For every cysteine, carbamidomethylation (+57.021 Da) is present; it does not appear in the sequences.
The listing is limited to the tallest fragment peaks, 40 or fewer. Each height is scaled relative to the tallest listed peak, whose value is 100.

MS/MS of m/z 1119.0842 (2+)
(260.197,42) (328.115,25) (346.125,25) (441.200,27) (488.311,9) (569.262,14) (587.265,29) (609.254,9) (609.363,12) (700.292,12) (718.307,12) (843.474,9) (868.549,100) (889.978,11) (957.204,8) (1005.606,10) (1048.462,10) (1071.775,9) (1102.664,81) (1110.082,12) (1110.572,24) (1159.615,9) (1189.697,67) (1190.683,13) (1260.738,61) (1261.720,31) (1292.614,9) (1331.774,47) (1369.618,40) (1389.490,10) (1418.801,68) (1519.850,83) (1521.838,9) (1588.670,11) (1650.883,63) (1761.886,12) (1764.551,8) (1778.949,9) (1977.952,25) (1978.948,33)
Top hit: ESELQMTSAASPHPGLLLDLK (firm, 99%)
Mods: none
Formula: C97H161N25O33S
Monoisotopic mass: 2236.1409 Da
Mass error: +5.8 ppm
Matched intensity: 86%
Cleavages seen: 13 of 20
From protein: Zinc finger protein 106 (ZNF106, Q9H2Y7)
Residues: 651-671
Protein's organism: Homo sapiens
Precursor neutral mass: 2236.154 Da
Assigned peaks: 260.197 y2, 488.311 y4, 868.549 y8, 1005.606 y9, 1102.664 y10, 1189.697 y11, 1260.738 y12, 1331.774 y13, 1418.801 y14, 1519.850 y15, 1650.883 y16, 1778.949 y17, 889.978 y17(2+), 346.125 b3, 587.265 b5, 718.307 b6, 1048.462 b10, 1369.618 b13, 1977.952 b19, 328.115 b3-H2O, 441.200 b4-H2O, 569.262 b5-H2O, 700.292 b6-H2O, 1110.082 prec-H2O(2+), 1110.572 prec-NH3(2+), 609.363 int. PGLLLD, 1978.948 b19 13C

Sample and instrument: Organism: Homo sapiens. Experimental condition: strain: U2OS; treatment: hydroxyurea; time: 24 h; extract: His10-SUMO-2 conjugate purification (denaturing). Protease: trypsin. Acquired with HCD fragmentation.